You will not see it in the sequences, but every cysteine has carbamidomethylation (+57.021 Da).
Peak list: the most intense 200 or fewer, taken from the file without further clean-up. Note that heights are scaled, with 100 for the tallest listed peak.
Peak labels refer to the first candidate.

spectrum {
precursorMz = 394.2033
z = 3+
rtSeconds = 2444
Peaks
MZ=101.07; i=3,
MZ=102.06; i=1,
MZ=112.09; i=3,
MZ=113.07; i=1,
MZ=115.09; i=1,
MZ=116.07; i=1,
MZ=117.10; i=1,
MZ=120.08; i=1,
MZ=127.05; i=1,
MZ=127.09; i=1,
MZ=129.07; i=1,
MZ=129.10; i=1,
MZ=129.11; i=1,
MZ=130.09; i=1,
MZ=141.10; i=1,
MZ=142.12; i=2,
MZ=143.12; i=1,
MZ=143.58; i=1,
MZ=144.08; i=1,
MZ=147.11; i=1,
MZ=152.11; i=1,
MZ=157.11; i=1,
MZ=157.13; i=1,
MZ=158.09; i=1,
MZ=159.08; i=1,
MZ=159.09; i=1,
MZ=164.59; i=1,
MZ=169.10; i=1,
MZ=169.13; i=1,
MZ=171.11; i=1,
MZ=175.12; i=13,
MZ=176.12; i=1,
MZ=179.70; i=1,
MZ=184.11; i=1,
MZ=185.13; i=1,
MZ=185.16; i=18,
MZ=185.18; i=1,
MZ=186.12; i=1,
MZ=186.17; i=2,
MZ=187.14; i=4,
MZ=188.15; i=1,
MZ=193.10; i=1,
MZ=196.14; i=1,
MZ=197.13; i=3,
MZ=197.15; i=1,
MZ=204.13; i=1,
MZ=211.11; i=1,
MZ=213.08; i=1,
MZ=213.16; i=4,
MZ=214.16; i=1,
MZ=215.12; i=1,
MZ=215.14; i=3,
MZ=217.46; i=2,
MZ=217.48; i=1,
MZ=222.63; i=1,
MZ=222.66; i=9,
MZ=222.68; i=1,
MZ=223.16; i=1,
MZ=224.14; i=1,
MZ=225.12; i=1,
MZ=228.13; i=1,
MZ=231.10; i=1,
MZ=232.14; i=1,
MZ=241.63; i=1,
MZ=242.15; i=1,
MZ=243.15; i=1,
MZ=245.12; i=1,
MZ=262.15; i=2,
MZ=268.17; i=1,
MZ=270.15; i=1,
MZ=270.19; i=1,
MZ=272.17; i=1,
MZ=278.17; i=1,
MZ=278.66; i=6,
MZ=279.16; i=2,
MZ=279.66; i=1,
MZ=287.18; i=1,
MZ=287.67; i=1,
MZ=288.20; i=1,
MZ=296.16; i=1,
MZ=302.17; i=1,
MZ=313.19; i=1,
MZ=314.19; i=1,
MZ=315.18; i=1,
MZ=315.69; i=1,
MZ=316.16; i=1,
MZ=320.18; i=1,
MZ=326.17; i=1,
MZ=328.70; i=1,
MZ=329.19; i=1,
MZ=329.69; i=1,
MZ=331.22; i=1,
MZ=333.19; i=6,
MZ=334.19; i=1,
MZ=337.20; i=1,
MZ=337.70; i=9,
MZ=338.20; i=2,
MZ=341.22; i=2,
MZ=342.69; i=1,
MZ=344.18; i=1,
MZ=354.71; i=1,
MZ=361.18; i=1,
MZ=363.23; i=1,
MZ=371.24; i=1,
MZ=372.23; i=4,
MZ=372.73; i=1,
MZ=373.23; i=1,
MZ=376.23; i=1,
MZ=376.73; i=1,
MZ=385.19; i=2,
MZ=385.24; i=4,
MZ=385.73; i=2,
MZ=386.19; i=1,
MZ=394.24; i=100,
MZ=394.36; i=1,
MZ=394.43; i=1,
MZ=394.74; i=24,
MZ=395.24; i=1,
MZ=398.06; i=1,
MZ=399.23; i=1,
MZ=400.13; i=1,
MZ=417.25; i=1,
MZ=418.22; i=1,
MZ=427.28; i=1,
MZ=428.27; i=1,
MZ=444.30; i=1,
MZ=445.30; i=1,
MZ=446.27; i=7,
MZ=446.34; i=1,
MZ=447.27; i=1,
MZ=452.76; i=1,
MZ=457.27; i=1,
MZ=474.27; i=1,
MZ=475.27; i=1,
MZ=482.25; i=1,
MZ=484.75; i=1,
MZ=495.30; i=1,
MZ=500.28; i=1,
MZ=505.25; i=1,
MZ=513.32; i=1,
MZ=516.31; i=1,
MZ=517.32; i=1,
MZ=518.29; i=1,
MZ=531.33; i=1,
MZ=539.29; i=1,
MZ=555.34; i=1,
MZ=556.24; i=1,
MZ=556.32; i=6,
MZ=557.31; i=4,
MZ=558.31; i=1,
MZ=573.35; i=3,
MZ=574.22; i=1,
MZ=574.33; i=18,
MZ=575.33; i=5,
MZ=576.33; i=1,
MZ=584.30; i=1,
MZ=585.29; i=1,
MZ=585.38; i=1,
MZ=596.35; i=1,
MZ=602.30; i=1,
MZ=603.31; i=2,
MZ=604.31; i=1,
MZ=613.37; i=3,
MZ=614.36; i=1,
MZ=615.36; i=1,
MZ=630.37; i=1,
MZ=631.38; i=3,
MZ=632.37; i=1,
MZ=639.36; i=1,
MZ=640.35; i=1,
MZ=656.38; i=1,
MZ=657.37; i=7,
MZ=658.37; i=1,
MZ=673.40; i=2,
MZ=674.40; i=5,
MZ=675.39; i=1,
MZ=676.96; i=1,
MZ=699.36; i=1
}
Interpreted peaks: -
Assignment: unknown

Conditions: The sample was obtained from Homo sapiens. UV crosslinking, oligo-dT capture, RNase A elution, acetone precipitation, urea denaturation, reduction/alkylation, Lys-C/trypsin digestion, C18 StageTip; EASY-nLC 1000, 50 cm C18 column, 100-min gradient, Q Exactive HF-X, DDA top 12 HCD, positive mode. Sample details: material: CD4+ T helper cells (TH0 culture); treatment: UV crosslinking; extract: oligo-dT RNA interactome capture eluate, RNase treated. Digestion protease: trypsin. Note that fragmentation was by HCD.